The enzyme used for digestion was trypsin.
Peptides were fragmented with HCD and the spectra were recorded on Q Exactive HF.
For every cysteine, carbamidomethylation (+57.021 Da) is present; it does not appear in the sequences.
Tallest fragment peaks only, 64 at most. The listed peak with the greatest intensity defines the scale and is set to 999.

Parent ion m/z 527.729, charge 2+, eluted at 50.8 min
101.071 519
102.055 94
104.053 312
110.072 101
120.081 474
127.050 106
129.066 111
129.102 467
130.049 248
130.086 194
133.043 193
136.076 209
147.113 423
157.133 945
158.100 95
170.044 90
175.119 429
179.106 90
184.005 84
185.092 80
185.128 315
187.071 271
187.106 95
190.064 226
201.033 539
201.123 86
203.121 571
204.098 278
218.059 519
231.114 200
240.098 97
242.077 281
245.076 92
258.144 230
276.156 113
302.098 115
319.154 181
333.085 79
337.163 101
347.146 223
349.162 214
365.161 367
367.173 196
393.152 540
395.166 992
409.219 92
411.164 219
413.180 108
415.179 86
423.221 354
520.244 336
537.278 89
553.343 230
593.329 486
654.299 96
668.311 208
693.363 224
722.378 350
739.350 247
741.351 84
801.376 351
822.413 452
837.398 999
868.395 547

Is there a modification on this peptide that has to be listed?
Nope.

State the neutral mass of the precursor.
1053.443 Da; that is (m/z − 1.00728) times 2.

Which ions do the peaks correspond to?
- y1, 147.113
- y2, 276.156
- y3, 423.221
- y5, 593.329
- y6, 722.378
- y7, 837.398
- b2, 218.059
- b3, 333.085
- y1-H2O, 129.102
- y1-NH3, 130.086
- y2-H2O, 258.144
- a2, 190.064
- internal DEG, 302.098
- internal DEGL, 415.179
- imm E, 102.055
- imm F, 120.081
- imm C(cam), 133.043

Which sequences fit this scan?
{"GCDEGLFEK": "99%"}